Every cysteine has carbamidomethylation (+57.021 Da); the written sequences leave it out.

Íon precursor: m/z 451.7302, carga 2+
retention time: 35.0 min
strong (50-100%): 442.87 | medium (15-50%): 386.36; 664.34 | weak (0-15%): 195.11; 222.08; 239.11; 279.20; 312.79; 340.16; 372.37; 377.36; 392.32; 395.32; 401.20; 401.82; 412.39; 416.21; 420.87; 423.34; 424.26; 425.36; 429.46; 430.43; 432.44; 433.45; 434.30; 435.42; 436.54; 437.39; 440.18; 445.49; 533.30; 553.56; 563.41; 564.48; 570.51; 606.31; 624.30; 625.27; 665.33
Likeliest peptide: THTFHFL (99%)
Elemental formula: C44H59N11O10; Error: +1.3 ppm; Intensity explained: 70%; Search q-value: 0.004; Measured neutral mass: 901.446 Da; Order not fixed by the main ion series: none
Peak assignments: 239.11 b2 | 279.20 y2 | 340.16 b3 | 386.36 b6(2+) | 401.20 y6(2+) | 416.21 y3 | 442.87 parent-H2O(2+) | 563.41 y4 | 564.48 y4 M+1 | 606.31 b5-H2O | 624.30 b5 | 625.27 b5 M+1 | 664.34 y5 | 665.33 y5 M+1

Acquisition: Conditions of this sample: run type: standard; material: synthetic tryptic peptide pool. Precursors were fragmented using CID; instrument: Orbitrap Fusion ETD. The fragment scans are low resolution (about ±0.5 m/z). Origin: chemical peptide synthesis.